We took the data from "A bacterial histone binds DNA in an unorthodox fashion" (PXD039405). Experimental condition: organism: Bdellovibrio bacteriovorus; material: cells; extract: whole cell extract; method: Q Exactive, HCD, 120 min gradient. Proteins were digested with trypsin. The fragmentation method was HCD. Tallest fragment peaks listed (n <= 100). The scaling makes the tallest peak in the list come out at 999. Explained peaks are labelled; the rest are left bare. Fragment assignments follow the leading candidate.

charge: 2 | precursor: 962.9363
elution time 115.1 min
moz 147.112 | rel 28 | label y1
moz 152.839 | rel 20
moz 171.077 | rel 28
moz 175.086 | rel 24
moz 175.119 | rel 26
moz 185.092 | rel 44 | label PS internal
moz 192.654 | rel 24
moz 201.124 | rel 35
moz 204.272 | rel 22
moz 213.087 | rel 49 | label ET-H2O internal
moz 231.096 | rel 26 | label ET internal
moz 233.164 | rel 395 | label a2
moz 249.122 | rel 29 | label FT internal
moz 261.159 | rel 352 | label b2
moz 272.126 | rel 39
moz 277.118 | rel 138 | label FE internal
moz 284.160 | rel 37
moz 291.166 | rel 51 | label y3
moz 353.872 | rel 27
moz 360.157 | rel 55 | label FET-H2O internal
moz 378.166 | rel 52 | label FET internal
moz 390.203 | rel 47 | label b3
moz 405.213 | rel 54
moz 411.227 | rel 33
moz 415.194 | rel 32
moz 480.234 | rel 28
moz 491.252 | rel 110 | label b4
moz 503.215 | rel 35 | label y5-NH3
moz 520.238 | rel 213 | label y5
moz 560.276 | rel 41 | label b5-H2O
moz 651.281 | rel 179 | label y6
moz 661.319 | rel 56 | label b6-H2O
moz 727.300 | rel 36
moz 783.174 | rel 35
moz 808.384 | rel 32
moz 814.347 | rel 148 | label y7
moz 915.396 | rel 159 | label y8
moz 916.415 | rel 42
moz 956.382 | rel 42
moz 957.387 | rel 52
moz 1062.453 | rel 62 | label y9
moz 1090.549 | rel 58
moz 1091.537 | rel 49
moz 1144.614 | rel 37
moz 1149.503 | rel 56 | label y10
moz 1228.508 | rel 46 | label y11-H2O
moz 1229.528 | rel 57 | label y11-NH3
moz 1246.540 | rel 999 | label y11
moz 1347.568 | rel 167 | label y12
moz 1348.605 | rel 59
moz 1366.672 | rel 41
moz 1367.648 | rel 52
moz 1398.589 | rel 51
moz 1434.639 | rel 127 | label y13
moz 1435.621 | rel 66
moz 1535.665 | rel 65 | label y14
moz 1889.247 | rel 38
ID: LFETSTPSFTYMNDGSK [high]
Mods: none
Cleavages seen: 13 of 16
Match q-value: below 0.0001
Protein's organism: Bdellovibrio bacteriovorus
Measured neutral mass: 1923.858 Da